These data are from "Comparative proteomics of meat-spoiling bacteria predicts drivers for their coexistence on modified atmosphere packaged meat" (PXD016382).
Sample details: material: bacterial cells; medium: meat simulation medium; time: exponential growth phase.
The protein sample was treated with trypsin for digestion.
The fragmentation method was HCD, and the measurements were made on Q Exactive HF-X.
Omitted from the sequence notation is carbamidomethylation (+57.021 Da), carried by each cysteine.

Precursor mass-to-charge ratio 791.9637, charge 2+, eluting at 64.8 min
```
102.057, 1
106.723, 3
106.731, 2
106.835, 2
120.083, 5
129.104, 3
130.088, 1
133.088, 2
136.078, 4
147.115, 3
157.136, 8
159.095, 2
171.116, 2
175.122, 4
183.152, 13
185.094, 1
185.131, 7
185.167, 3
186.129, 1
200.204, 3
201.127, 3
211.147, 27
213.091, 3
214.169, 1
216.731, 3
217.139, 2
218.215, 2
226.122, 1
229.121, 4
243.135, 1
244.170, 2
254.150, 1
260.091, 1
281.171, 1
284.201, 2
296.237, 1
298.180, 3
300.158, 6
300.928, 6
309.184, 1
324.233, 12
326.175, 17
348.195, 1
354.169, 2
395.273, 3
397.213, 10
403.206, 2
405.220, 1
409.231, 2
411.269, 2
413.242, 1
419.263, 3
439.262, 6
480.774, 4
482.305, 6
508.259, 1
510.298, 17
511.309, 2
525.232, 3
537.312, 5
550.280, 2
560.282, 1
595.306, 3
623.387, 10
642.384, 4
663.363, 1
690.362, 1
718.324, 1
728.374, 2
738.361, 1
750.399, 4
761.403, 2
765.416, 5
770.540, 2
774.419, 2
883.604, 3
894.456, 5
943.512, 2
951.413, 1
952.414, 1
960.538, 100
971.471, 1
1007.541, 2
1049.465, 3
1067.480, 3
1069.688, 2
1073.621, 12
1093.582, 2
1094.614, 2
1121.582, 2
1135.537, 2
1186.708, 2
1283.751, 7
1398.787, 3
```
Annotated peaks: 175.122 y1 | 403.206 y3 | 550.280 y4 | 663.363 y5 | 750.399 y6 | 960.538 y8 | 480.774 y8(2+) | 1073.621 y9 | 537.312 y9(2+) | 1186.708 y10 | 1283.751 y11 | 642.384 y11(2+) | 1398.787 y12 | 185.131 b2 | 300.158 b3 | 397.213 b4 | 510.298 b5 | 623.387 b6 | 943.512 y8-NH3 | 157.136 a2 | 482.305 a5 | 183.152 int(PI-CO) | 185.094 int(DP-CO) | 201.127 int(LS) | 211.147 int(PI) | 213.091 int(DP) | 229.121 int(ID) | 298.180 int(PLS) | 324.233 int(PII) | 326.175 int(IDP) | 348.195 int(SLF) | 439.262 int(IDPI) | 120.083 imm(F)
Likeliest peptide: AIDPIIPLSLFNNR
Certainty: near certain
Calculated monoisotopic mass: 1581.8879 Da | Precursor error: +15.8 ppm | Bonds covered: 10 of 13 | Stretches of unproven order: A1-I2, P7-L8